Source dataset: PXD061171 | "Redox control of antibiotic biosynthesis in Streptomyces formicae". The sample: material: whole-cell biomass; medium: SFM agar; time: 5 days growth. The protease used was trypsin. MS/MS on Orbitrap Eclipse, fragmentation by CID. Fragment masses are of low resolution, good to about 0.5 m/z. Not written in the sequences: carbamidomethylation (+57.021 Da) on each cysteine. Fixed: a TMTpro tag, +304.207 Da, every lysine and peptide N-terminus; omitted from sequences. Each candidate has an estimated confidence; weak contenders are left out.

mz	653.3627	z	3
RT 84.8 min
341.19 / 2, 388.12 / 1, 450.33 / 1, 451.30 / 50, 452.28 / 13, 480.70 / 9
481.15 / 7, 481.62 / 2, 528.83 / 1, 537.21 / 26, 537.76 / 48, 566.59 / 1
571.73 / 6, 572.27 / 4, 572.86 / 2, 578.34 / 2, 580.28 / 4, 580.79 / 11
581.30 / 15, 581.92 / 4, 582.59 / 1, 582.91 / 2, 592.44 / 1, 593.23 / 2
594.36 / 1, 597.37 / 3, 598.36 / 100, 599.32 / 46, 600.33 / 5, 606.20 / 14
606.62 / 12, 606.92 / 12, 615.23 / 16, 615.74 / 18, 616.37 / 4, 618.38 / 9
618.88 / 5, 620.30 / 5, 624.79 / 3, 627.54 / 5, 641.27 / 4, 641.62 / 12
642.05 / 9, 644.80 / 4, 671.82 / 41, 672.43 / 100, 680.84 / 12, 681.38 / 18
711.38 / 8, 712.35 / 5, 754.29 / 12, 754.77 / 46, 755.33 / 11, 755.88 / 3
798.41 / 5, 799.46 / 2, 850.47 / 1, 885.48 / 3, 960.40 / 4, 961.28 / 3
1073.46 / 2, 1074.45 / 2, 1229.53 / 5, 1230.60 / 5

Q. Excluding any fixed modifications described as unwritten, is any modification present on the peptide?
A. Negative.

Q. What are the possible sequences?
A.
* EADPDQLSSLFK | 99%

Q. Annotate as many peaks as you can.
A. y2 at 598.36 | y1 at 451.30 | b7++ at 537.76 | b11++ at 754.77 | y2 isotope at 599.32 | b10-H2O++ at 671.82 | b9-H2O++ at 615.23 | y1 isotope at 452.28 | b10++ at 680.84 | b8++ at 580.79 | b6++ at 480.70 | y3 at 711.38 | b8-H2O++ at 571.73 | b9-NH3 at 1230.60 | b9-H2O at 1229.53 | y4 at 798.41 | b3 at 620.30 | y3 isotope at 712.35 | b6 at 960.40 | y2-H2O at 580.28 | y5 at 885.48 | b6 isotope at 961.28 | y4 isotope at 799.46

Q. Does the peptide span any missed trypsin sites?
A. It has none.

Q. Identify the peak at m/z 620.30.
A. For m/z 620.30, the assignment is b3: the first 3 residues (EAD), charge 1+.

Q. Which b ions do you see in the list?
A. b3, b6, b7, b8, b10 and b11.